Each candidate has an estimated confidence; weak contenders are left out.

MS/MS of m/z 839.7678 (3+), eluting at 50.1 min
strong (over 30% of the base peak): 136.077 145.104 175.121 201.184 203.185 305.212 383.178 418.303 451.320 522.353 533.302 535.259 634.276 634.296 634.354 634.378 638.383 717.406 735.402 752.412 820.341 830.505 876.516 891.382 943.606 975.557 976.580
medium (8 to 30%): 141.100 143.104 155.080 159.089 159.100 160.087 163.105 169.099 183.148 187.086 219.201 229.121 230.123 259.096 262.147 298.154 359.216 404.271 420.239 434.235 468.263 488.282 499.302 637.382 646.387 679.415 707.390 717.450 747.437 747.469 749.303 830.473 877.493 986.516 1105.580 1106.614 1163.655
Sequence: (+304.21)-NNLALLLQEWQAANQEDSR (0.90)
Modifications: an iTRAQ 8-plex tag on the N-terminus; Elemental formula: C101[13C]7H173N32[15N]O36; Theoretical neutral mass: 2516.2926 Da; Intensity explained: 18%; Cleavages seen: 8 of 18; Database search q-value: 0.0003
Peak identities: 830.505 -> b5, 717.406 -> b4, 533.302 -> b2, 943.606 -> b6, 634.276 -> y5, 305.212 -> cleaved tag, 175.121 -> y1, 262.147 -> y2, 159.089 -> immonium W, 646.387 -> b3

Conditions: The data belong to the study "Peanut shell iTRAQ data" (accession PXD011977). organism=Arachis hypogaea. Digested with trypsin. Spectra from TripleTOF 5600.